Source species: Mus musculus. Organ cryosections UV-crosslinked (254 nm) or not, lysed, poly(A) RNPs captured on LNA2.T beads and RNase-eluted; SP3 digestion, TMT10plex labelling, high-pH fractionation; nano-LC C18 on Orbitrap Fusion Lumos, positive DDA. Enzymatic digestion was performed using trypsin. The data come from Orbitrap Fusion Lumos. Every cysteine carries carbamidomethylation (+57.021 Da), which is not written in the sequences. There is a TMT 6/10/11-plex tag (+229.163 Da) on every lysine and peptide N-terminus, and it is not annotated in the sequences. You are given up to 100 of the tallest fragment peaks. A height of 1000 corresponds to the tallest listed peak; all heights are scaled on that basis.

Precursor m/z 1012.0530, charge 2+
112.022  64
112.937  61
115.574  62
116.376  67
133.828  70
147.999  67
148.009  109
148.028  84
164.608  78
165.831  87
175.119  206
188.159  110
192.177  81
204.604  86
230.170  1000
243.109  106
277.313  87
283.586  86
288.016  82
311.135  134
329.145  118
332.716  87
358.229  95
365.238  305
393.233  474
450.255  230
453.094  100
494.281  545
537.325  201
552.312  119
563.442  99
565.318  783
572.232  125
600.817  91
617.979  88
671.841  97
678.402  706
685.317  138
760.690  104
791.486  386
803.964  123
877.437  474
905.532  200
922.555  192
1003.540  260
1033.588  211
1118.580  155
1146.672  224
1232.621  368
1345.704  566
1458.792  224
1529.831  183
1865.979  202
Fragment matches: 175.119 [y1 +R], 877.437 [y8], 1118.580 [y10 +QI], 1232.621 [y11 +N], 1345.704 [y12 +L], 1458.792 [y13 +I], 1529.831 [y14 +A], 393.233 [b1 +Y], 494.281 [b2 +T], 565.318 [b3 +A], 678.402 [b4 +I], 791.486 [b5 +L], 905.532 [b6 +N], 1033.588 [b7 +Q], 1146.672 [b8 +I], 365.238 [a1], 537.325 [a3], 1003.540 [p-NH3²⁺], 243.109 [internal NQ], 311.135 [internal P[Oxidation]SQ-H2O], 329.145 [internal P[Oxidation]SQ], 230.170 [whole tag]
Leading candidate: YTAILNQIP[Oxidation]SQSSSIR - likely, 65%
Measured neutral mass: 2022.091 Da